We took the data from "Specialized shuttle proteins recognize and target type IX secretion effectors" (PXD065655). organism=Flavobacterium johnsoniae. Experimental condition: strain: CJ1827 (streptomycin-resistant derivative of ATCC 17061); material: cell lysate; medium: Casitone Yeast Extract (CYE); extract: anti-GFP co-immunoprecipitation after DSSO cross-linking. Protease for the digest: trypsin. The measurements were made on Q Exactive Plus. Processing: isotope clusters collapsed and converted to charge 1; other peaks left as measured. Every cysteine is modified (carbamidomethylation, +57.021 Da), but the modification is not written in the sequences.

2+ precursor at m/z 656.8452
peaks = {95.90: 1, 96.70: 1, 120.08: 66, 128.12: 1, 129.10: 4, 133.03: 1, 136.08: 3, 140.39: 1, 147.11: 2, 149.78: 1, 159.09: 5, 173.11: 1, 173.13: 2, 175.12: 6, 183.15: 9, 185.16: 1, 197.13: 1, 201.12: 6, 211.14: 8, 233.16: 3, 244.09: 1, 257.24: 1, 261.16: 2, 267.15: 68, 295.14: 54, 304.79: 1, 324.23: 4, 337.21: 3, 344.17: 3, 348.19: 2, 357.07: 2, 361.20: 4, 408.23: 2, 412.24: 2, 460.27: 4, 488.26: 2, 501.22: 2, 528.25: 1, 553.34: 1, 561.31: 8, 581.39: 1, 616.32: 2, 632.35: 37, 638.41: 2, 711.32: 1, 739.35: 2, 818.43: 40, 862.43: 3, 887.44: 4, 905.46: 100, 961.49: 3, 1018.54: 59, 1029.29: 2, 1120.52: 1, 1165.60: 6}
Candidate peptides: {"FFISWATVWR": "almost certain"}
Precursor error: -0.4 ppm | Explained intensity: 86% | Backbone bonds with an ion: 8 of 9 | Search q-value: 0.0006 | Order not fixed by the main ion series: none
Labelled peaks: 120.08 = immonium F, 159.09 = immonium W, 173.13 = int(IS-CO), 175.12 = y1, 201.12 = int(IS), 233.16 = int(FI-CO), 261.16 = int(FI), 267.15 = a2, 295.14 = b2, 344.17 = y2-NH3, 348.19 = int(FIS), 361.20 = y2, 408.23 = b3, 460.27 = y3, 561.31 = y4, 632.35 = y5, 818.43 = y6, 887.44 = y7-H2O, 905.46 = y7, 1018.54 = y8